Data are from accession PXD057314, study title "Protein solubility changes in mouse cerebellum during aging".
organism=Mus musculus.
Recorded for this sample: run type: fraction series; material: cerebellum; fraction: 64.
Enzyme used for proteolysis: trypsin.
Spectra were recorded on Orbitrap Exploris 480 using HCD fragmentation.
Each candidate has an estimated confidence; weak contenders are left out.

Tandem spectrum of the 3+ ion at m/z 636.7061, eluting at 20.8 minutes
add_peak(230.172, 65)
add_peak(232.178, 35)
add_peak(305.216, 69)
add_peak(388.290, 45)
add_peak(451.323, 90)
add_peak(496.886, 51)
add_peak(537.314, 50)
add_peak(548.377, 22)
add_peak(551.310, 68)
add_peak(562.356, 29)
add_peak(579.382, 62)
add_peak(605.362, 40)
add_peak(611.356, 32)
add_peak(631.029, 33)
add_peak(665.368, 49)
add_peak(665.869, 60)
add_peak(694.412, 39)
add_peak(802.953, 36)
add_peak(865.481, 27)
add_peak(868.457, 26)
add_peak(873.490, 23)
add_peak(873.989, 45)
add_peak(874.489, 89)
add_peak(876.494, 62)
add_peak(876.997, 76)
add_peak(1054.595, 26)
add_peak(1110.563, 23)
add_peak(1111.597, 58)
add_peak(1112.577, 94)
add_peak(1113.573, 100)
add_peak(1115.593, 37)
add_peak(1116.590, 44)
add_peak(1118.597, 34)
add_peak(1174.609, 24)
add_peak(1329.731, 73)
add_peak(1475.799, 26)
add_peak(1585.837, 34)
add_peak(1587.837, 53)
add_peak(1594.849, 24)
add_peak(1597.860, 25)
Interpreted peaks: y1 (451.323), y2 (579.382), y3 (694.412), b6^2+ (551.310), b8 (1329.731), b8^2+ (665.368), y2-NH3 (562.356), parent-NH3^3+ (631.029), cleaved tag (305.216), b8^2+ isotope (665.869)
Leading candidate: [+304.2071]-RQQQQQLDQK[+304.2071] (high, 90%)
PTMs: a TMTpro tag on the N-terminus and a TMTpro tag on K10
Monoisotopic mass: 1907.0834 Da
Precursor error: +6.8 ppm
Bond coverage: 4 of 9
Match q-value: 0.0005
Source protein: Protein HIRA (Hira, Q61666)
Location: 407-416
Order not shown by the fragments: R1-Q6